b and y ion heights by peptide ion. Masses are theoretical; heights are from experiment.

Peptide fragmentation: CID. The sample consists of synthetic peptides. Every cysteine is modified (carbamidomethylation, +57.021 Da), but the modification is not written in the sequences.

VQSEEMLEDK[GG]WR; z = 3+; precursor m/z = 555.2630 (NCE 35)
<pre>
175.119/1.0 (y1)
228.134/7.0 (b2)
302.172/1.0 (y3^2+)
359.685/2.0 (y4^2+)
361.198/7.0 (y2)
424.206/2.0 (y5^2+)
480.749/2.0 (y6^2+)
546.269/4.0 (y7^2+)
573.251/1.0 (b5)
603.336/3.0 (y3)
610.790/2.0 (y8^2+)
652.295/1.0 (b10^2+)
675.311/4.0 (y9^2+)
704.292/4.0 (b6)
718.827/100.0 (y10^2+)
782.857/7.0 (y11^2+)
817.376/1.0 (b7)
847.406/7.0 (y5)
960.490/2.0 (y6)
</pre>

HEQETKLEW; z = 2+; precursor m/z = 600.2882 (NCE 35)
<pre>
205.097/12.0 (y1)
267.109/43.0 (b2)
334.140/6.0 (y2)
377.180/19.0 (b6^2+)
395.167/6.0 (b3)
433.722/12.0 (b7^2+)
447.224/6.0 (y3)
467.237/2.0 (y7^2+)
498.243/100.0 (b8^2+)
524.210/31.0 (b4)
531.759/2.0 (y8^2+)
575.319/10.0 (y4)
625.258/25.0 (b5)
676.366/23.0 (y5)
753.353/41.0 (b6)
805.409/13.0 (y6)
866.437/22.0 (b7)
933.468/37.0 (y7)
995.479/23.0 (b8)
1062.510/22.0 (y8)
</pre>

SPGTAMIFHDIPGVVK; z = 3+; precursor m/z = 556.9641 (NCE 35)
<pre>
185.092/4.0 (b2)
242.114/2.0 (b3)
343.161/2.0 (b4)
414.198/1.0 (b5)
432.751/7.0 (y8^2+)
471.729/4.0 (b9^2+)
499.324/7.0 (y5)
506.285/5.0 (y9^2+)
529.242/7.0 (b10^2+)
545.239/46.0 (b6)
562.827/1.0 (y10^2+)
612.408/4.0 (y6)
628.347/8.0 (y11^2+)
658.323/1.0 (b7)
662.821/1.0 (b13^2+)
663.866/29.0 (y12^2+)
712.356/2.0 (b14^2+)
714.389/24.0 (y13^2+)
727.435/7.0 (y7)
742.900/100.0 (y14^2+)
791.427/5.0 (y15^2+)
805.391/1.0 (b8)
864.494/3.0 (y8)
1011.562/2.0 (y9)
</pre>

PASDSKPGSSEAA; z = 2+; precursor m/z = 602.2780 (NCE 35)
<pre>
256.129/10.0 (b3)
290.135/12.0 (y3)
371.156/54.0 (b4)
377.167/3.0 (y4)
414.198/2.0 (b9^2+)
458.188/23.0 (b5)
464.199/5.0 (y5)
474.717/2.0 (y10^2+)
518.233/13.0 (y11^2+)
521.220/4.0 (y6)
522.236/48.0 (b11^2+)
553.752/18.0 (y12^2+)
557.754/100.0 (b12^2+)
586.283/67.0 (b6)
618.273/92.0 (y7)
683.336/1.0 (b7)
740.357/4.0 (b8)
746.368/12.0 (y8)
827.389/10.0 (b9)
833.400/80.0 (y9)
914.421/23.0 (b10)
948.427/14.0 (y10)
1035.459/91.0 (y11)
1043.464/9.0 (b11)
1106.496/18.0 (y12)
</pre>

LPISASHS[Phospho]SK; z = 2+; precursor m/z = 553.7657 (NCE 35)
<pre>
211.144/20.0 (b2)
234.145/11.0 (y2)
324.228/13.0 (b3)
392.155/3.0 (y7^2+)
401.143/8.0 (y3)
411.260/5.0 (b4)
437.197/1.0 (b8^2+)
448.697/100.0 (y8^2+)
480.713/3.0 (b9^2+)
482.297/11.0 (b5)
497.224/92.0 (y9^2+)
538.202/10.0 (y4)
569.329/2.0 (b6)
625.234/14.0 (y5)
696.271/8.0 (y6)
706.388/8.0 (b7)
783.303/34.0 (y7)
873.387/3.0 (b8)
896.387/16.0 (y8)
960.419/3.0 (b9)
993.440/2.0 (y9)
</pre>